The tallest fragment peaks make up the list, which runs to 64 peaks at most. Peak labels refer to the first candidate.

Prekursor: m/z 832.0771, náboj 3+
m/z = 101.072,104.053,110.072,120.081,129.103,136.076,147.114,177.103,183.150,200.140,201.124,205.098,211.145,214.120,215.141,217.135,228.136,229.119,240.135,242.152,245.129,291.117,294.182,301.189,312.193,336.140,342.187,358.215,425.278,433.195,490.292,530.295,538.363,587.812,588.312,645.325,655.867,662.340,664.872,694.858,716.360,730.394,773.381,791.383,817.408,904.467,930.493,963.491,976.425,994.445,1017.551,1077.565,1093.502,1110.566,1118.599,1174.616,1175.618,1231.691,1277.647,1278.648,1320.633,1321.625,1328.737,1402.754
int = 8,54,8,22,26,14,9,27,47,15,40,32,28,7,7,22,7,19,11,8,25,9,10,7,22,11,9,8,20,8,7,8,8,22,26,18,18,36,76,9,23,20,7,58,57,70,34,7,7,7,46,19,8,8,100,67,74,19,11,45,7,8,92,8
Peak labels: 147.114 (y1 +K), 301.189 (y3 +GP), 530.295 (y5 +QT), 645.325 (y6 +D), 716.360 (y7 +A), 817.408 (y8 +T), 930.493 (y9 +I), 1077.565 (y10 +F), 1174.616 (y11 +P), 587.812 (y11^2), 229.119 (b2 +DL), 129.103 (y1-H2O), 201.124 (a2), 358.215 (int. LPF), 101.072 (imm(Q)), 104.053 (imm(M)), 120.081 (imm(F)), 588.312 (y11^2+i), 1175.618 (y11+i)
Assignment: DLSTSMETEVNLPFITADQTGPK (90%)
Modifications: none
Molecular formula: C107H172N26O40S
Monoisotopic mass: 2493.1945 Da
Precursor error: +6.0 ppm
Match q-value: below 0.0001
Neutral mass: 2493.209 Da
Residues the ladder does not order: D1-L2, S3-L12, Q19-T20, G21-P22
Likely co-fragmented peptide: GFMPITLIEGDETIK (2+, m/z 832.44): 205.098 (b2), 336.140 (b3), 433.195 (b4), 490.292 (y4), 662.340 (y6), 791.383 (y7), 904.467 (y8), 1017.551 (y9), 1118.599 (y10), 1231.691 (y11), 1328.737 (y12)

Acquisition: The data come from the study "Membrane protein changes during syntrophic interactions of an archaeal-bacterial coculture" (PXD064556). Species listed for the study: Nitratidesulfovibrio vulgaris str. Hildenborough and Methanococcus maripaludis S2. Proteolytic enzyme: trypsin. Measured on Orbitrap Exploris 480 (HCD).